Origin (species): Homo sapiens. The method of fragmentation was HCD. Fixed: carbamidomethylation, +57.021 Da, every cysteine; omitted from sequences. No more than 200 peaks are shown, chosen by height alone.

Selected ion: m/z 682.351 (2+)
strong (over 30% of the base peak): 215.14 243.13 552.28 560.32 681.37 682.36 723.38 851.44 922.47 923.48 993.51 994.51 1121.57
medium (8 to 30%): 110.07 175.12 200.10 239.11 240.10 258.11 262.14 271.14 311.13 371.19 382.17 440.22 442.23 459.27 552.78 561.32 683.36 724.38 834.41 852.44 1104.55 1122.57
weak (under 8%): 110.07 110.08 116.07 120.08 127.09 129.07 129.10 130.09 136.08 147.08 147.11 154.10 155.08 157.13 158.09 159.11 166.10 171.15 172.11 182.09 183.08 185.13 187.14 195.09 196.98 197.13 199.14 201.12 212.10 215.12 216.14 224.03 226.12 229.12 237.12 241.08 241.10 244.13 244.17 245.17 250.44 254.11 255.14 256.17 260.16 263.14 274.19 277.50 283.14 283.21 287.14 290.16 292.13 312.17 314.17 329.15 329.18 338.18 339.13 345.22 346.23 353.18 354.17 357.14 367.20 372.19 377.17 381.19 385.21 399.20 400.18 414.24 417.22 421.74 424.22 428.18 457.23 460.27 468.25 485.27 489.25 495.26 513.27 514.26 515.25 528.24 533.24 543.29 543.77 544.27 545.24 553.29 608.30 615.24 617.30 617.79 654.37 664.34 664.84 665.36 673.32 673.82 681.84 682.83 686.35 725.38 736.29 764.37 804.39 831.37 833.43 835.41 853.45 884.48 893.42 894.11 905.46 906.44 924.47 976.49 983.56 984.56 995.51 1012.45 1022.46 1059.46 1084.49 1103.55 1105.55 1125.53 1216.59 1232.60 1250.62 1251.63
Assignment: IEQAAQYTNAVR [almost certain]
PTMs: none | Elemental formula: C58H94N18O20 | Intensity explained: 69% | Protein: U2 small nuclear ribonucleoprotein A' (SNRPA1, P09661) | Protein's organism: Homo sapiens | Measured neutral mass: 1362.687 Da
Labelled peaks:
m/z 136.08: immonium Y
m/z 158.09: y1-NH3
m/z 172.11: int. QA-CO
m/z 175.12: y1
m/z 200.10: int. QA
m/z 215.14: a2
m/z 216.14: a2 13C
m/z 240.10: int. EQ-H2O
m/z 241.10: int. EQ-H2O 13C
m/z 243.13: b2
m/z 258.11: int. EQ
m/z 271.14: int. QAA
m/z 274.19: y2
m/z 287.14: int. TNA
m/z 292.13: int. QY
m/z 311.13: int. EQA-H2O
m/z 329.15: int. EQA
m/z 345.22: y3
m/z 346.23: y3 13C
m/z 353.18: b3-H2O
m/z 371.19: b3
m/z 372.19: b3 13C
m/z 399.20: int. QAAQ
m/z 400.18: int. EQAA
m/z 414.24: a4
m/z 417.22: y7-H2O(2+)
m/z 424.22: b4-H2O
m/z 442.23: b4
m/z 459.27: y4
m/z 460.27: y4 13C
m/z 485.27: a5
m/z 495.26: b5-H2O
m/z 513.27: b5
m/z 543.29: y5-NH3
m/z 552.28: y10-H2O(2+)
m/z 552.78: y10-H2O(2+) 13C
m/z 553.29: y10-H2O(2+) 13C2
m/z 560.32: y5
m/z 561.32: y5 13C
m/z 617.30: y11-NH3(2+)
m/z 723.38: y6
m/z 724.38: y6 13C
m/z 725.38: y6 13C2
m/z 804.39: b7
m/z 833.43: y7-H2O
m/z 834.41: y7-NH3
m/z 835.41: y7-NH3 13C
m/z 851.44: y7
m/z 852.44: y7 13C
m/z 853.45: y7 13C2
m/z 922.47: y8
m/z 923.48: y8 13C
m/z 924.47: y8 13C2
m/z 976.49: y9-NH3
m/z 993.51: y9
m/z 994.51: y9 13C
m/z 995.51: y9 13C2
m/z 1104.55: y10-NH3
m/z 1105.55: y10-NH3 13C
m/z 1121.57: y10
m/z 1122.57: y10 13C
m/z 1232.60: y11-H2O
m/z 1250.62: y11
m/z 1251.63: y11 13C